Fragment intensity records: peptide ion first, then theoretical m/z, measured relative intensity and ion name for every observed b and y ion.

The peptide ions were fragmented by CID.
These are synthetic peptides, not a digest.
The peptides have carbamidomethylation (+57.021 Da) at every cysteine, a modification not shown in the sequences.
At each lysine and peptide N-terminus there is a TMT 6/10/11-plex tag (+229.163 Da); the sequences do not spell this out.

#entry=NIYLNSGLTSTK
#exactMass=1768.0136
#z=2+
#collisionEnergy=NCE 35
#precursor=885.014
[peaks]
344.213  5098 b1
376.276  3201 y1
457.297  7002 b2
477.323  2100 y2
564.355  4199 y3
575.337  100 y9(2+)
620.361  9800 b3
665.403  5400 y4
713.411  500 y11(2+)
733.445  7900 b4
778.487  1801 y5
835.509  5698 y6
847.488  5801 b5
922.541  6099 y7
934.520  2700 b6
991.541  1801 b7
1036.584  9399 y8
1104.625  3899 b8
1149.668  6899 y9
1205.673  2800 b9
1292.705  900 b10
1312.731  10000 y10
1393.752  1000 b11
1425.815  3000 y11
END

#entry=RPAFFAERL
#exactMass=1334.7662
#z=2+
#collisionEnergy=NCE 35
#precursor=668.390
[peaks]
288.203  1500 y2
386.271  3999 b1
424.753  100 b5(2+)
460.271  300 b6(2+)
488.283  200 y4
524.792  1300 b7(2+)
554.361  300 b3
602.843  10000 b8(2+)
635.351  400 y5
701.430  200 b4
782.420  200 y6
848.498  300 b5
853.457  100 y7
919.535  400 b6
950.509  8799 y8
1048.578  2800 b7
END

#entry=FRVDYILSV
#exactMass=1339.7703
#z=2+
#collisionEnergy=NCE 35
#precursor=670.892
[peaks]
205.118  300 y2
318.202  200 y3
374.221  5298 b4(2+)
377.239  200 b1
455.753  2100 b5(2+)
482.777  100 y8(2+)
512.295  2800 b6(2+)
533.340  200 b2
568.837  10000 b7(2+)
594.350  300 y5
612.353  8198 b8(2+)
632.408  200 b3
747.435  1899 b4
910.498  600 b5
964.546  100 y8
1023.582  2000 b6
1136.667  1899 b7
1223.699  100 b8
END

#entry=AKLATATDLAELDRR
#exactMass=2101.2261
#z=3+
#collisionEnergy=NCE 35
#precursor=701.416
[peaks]
329.736  200 b2(2+)
331.220  1700 y2
344.690  100 y5(2+)
386.278  300 b3(2+)
421.797  400 b4(2+)
436.751  1500 y7(2+)
472.321  300 b5(2+)
494.265  200 y8(2+)
507.839  400 b6(2+)
544.788  100 y9(2+)
558.363  500 b7(2+)
559.331  200 y4
615.877  3701 b8(2+)
630.831  200 y11(2+)
658.465  600 b2
666.349  300 y12(2+)
672.419  1500 b9(2+)
707.937  1000 b10(2+)
759.411  100 y6
771.549  200 b3
772.458  2200 b11(2+)
829.000  500 b12(2+)
842.586  100 b4
872.495  300 y7
886.514  10000 b13(2+)
901.520  100 y14(2+)
943.634  400 b5
964.565  3701 b14(2+)
1014.671  200 b6
1115.719  100 b7
1230.746  900 b8
END

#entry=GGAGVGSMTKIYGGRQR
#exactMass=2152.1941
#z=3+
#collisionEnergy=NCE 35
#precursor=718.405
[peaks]
230.143  1053 y3(2+)
287.192  526 b1
303.178  526 y2
344.213  526 b2
415.250  1053 b3
472.272  1053 b4
571.340  1578 b5
573.322  1053 y5
603.867  526 y8(2+)
628.362  1053 b6
652.873  4736 b10(2+)
654.391  2106 y9(2+)
709.416  2632 b11(2+)
736.385  526 y6
790.947  4211 b12(2+)
791.938  2632 y12(2+)
819.458  2106 b13(2+)
846.434  526 b8
847.969  1578 b14(2+)
849.469  1053 y7
869.983  1578 y14(2+)
905.501  1578 y15(2+)
926.019  2632 b15(2+)
934.012  1053 y16(2+)
990.048  10000 b16(2+)
END

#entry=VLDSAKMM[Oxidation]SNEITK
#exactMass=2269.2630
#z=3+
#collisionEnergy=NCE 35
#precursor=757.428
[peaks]
376.276  2500 y1
477.323  2500 y2
557.350  10000 b3
590.407  2500 y3
602.362  2500 b7(2+)
644.382  2500 b4
675.880  2500 b8(2+)
719.450  2500 y4
840.939  2500 b11(2+)
857.468  10000 y11(2+)
897.481  2500 b12(2+)
920.525  5000 y6
971.523  5000 y13(2+)
END

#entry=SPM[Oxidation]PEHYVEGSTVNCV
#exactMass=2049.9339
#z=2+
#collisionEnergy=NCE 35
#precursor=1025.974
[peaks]
317.202  814 b1
392.160  1860 y3
414.255  233 b2
491.228  349 y4
561.290  2325 b3
592.276  814 y5
593.792  2559 b8(2+)
658.343  3953 b4
679.308  349 y6
686.824  2908 b10(2+)
697.306  233 y12(2+)
730.340  4070 b11(2+)
736.329  1860 y7
745.833  116 y13(2+)
780.864  2791 b12(2+)
787.386  2441 b5
819.350  233 y14(2+)
830.398  1860 b13(2+)
865.372  2441 y8
867.877  1628 y15(2+)
887.419  10000 b14(2+)
924.445  4768 b6
964.440  2559 y9
967.435  9419 b15(2+)
1087.508  4302 b7
1127.504  1279 y10
1186.576  7207 b8
1264.563  2209 y11
1315.619  6978 b9
1372.641  1395 b10
1393.605  116 y12
1459.672  1047 b11
1490.658  2209 y13
1560.720  465 b12
1659.789  1744 b13
1734.746  814 y15
1773.832  349 b14
END

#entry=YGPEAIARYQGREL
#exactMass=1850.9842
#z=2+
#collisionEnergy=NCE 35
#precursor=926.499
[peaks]
393.234  1538 b1
417.246  192 y3
450.255  1538 b2
474.267  385 y4
544.309  385 b8(2+)
547.308  385 b3
588.828  1538 y10(2+)
602.326  577 y5
653.349  385 y11(2+)
676.350  5962 b4
689.869  769 b10(2+)
701.875  577 y12(2+)
718.380  1154 b11(2+)
730.386  2115 y13(2+)
747.387  2500 b5
765.389  2500 y6
796.431  9810 b12(2+)
860.472  10000 b6
931.509  769 b7
992.527  385 y8
1087.610  1154 b8
1105.611  385 y9
1176.648  4231 y10
1250.673  385 b9
1378.732  769 b10
1402.744  192 y12
1435.753  577 b11
1459.765  385 y13
END

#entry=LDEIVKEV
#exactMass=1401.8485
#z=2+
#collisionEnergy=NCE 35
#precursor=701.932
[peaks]
343.254  3999 b1
458.281  7402 b2
473.295  100 y6(2+)
530.808  200 y7(2+)
578.871  5298 b6(2+)
587.324  6099 b3
604.387  3301 y3
643.392  10000 b7(2+)
799.476  2500 b5
816.539  3401 y5
945.582  7300 y6
1060.609  3701 y7
END